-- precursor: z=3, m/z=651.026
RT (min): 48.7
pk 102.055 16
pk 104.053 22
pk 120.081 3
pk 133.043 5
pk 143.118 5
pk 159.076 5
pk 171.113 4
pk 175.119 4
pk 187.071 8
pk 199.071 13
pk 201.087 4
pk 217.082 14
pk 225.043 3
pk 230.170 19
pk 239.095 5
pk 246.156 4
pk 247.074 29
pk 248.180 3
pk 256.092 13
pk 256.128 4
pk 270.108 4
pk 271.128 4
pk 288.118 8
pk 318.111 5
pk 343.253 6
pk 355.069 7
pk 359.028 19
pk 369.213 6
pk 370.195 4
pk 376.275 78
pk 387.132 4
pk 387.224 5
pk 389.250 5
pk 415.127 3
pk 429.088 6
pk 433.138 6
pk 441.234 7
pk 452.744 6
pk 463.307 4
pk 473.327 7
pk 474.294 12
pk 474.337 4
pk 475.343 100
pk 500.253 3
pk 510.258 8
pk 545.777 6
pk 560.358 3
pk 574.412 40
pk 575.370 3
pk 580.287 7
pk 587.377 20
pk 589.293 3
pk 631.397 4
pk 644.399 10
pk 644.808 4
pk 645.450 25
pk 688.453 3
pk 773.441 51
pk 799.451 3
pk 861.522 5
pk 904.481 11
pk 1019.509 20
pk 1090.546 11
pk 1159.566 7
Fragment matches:
* 102.055 = imm(E)
* 104.053 = imm(M)
* 143.118 = LG-CO internal
* 159.076 = AS internal
* 171.113 = LG internal
* 187.071 = GE internal
* 199.071 = SE-H2O internal
* 201.087 = EA internal
* 217.082 = SE internal
* 230.170 = whole tag
* 247.074 = MD internal
* 270.108 = ASE-H2O internal
* 288.118 = ASE internal
* 318.111 = GEM internal
* 343.253 = b1+
* 376.275 = y1+
* 433.138 = GEMD internal
* 474.294 = b2+
* 475.343 = y2+
* 574.412 = y3+
* 587.377 = b3+
* 644.399 = b4+
* 645.450 = y4+
* 773.441 = b5+
* 861.522 = y6+
* 904.481 = b6+
* 1019.509 = b7+
* 1090.546 = b8+
* 1159.566 = b9-H2O+
Candidate: (+229.16)-LMLGEMDASEAVVK(+229.16)
Certainty: confident, 99%
Mods: a TMT 6/10/11-plex tag on the N-terminus and a TMT 6/10/11-plex tag on K14
Elemental formula: C79[13C]8H149N17[15N]2O26S2
Calculated monoisotopic mass: 1950.0572 Da
Source protein: Chromosome partitioning protein ParA (DQK91_09210, A0A6P1ZHI6)
Location: 98-111
Species: Oceanidesulfovibrio marinus
Precursor neutral mass: 1950.056 Da
Order not fixed by the main ion series: S9-E10

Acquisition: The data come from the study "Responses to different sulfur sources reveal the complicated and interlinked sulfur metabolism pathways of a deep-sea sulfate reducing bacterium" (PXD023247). Sample from Oceanidesulfovibrio marinus. Sample conditions: run type: fraction series; strain: CS1; material: cells. The peptides result from digestion with trypsin. Fragmentation: HCD; instrument: Q Exactive Plus.